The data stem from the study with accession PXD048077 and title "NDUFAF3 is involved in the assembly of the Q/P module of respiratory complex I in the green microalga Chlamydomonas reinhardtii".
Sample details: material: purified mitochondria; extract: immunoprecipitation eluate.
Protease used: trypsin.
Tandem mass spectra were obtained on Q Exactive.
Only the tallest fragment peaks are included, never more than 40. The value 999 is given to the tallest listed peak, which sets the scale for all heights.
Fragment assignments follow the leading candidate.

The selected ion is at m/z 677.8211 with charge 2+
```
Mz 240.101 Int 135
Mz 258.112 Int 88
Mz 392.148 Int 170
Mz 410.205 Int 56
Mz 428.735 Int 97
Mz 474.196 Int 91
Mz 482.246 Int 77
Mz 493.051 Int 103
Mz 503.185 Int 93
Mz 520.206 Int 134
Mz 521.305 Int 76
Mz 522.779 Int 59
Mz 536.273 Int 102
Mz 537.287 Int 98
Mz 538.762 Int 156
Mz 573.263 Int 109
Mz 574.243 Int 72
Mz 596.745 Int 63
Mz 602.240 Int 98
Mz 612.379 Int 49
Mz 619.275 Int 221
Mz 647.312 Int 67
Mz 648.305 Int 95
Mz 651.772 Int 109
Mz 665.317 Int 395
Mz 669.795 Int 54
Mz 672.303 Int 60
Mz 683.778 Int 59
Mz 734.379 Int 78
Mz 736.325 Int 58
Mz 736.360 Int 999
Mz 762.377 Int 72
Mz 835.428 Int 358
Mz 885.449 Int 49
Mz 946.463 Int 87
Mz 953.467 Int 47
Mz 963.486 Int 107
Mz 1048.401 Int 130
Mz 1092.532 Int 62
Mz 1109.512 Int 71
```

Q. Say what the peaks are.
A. 536.273 y4, 665.317 y5, 736.360 y6, 835.428 y7, 963.486 y8, 482.246 y8^2+, 1092.532 y9, 392.148 b3, 520.206 b4, 619.275 b5, 647.312 y5-18, 648.305 y5-17, 946.463 y8-17, 503.185 b4-17, 602.240 b5-17, 672.303 b6-18

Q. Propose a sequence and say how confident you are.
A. DFEQVAEFVDR
Chance of being right: 99%

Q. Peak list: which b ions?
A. b3, b4 and b5.

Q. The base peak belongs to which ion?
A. What appears at m/z 736.360 is y6, namely the last 6 residues (AEFVDR), charge 1+.

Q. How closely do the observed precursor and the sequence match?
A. Error +5.6 ppm vs. calculated m/z 677.8173.

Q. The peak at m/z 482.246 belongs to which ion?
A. m/z 482.246 is y8^2+: the last 8 residues (QVAEFVDR), charge 2+.